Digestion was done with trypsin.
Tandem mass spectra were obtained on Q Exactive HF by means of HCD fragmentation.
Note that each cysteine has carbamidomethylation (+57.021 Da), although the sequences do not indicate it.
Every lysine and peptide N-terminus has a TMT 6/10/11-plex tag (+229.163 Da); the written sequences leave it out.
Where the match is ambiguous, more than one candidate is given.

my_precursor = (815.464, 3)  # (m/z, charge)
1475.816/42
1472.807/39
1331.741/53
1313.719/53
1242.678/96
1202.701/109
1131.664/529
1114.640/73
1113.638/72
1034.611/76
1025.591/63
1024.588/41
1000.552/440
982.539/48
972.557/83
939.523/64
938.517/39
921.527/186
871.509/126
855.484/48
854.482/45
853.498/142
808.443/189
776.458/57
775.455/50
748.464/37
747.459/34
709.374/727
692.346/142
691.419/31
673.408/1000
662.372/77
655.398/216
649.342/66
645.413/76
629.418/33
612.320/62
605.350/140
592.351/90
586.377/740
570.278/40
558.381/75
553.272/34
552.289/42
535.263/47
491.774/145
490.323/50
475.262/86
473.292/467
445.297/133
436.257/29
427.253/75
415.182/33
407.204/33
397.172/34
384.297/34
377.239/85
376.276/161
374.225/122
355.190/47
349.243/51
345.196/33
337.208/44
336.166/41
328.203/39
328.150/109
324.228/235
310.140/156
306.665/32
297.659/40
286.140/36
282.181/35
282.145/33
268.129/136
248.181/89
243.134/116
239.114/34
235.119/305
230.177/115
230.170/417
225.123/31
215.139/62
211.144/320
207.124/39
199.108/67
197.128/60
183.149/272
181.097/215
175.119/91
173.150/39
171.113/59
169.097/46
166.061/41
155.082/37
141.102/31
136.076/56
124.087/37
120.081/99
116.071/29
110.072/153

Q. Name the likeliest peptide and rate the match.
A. GSVISPTELEAPILVPHTAQR [99%]

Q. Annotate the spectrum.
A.
m/z 110.072: imm H
m/z 141.102: internal AP-28
m/z 169.097: internal AP
m/z 171.113: internal PT-28
m/z 175.119: y_1
m/z 181.097: internal PT-18
m/z 183.149: internal PI-28
m/z 197.128: internal VP
m/z 199.108: internal PT
m/z 207.124: internal PH-28
m/z 211.144: internal PI
m/z 215.139: internal EL-28
m/z 225.123: internal EL-18
m/z 230.170: intact tag
m/z 235.119: internal PH
m/z 239.114: internal HT
m/z 243.134: internal EL
m/z 268.129: internal SPT-18
m/z 282.181: internal API
m/z 286.140: internal SPT
m/z 297.659: y_5-18^2
m/z 306.665: y_5^2
m/z 310.140: internal PTE-18
m/z 324.228: internal PIL
m/z 328.150: internal PTE
m/z 336.166: internal PHT
m/z 355.190: y_6^2
m/z 374.225: b_2
m/z 407.204: internal PHTA
m/z 415.182: internal SPTE
m/z 445.297: a_3
m/z 473.292: b_3
m/z 475.262: y_4
m/z 535.263: internal PHTAQ
m/z 558.381: a_4
m/z 570.278: internal PTELE
m/z 586.377: b_4
m/z 612.320: y_5
m/z 645.413: a_5
m/z 655.398: b_5-18
m/z 673.408: b_5
m/z 692.346: y_6-17
m/z 709.374: y_6
m/z 808.443: y_7
m/z 853.498: b_7-18
m/z 871.509: b_7
m/z 921.527: y_8
m/z 972.557: a_8
m/z 982.539: b_8-18
m/z 1000.552: b_8
m/z 1034.611: y_9
m/z 1113.638: b_9
m/z 1114.640: y_10-17
m/z 1131.664: y_10
m/z 1202.701: y_11
m/z 1242.678: b_10
m/z 1313.719: b_11
m/z 1331.741: y_12

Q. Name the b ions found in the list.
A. b2, b3, b4, b5, b7, b8, b9, b10 and b11.

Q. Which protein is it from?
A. Vacuolar protein sorting-associated protein 52 homolog (VPS52, Q8N1B4), residues 351 to 371.

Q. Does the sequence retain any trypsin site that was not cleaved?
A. None present.

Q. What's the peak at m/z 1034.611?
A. What appears at m/z 1034.611 is y_9, namely the last 9 residues (ILVPHTAQR), charge 1+.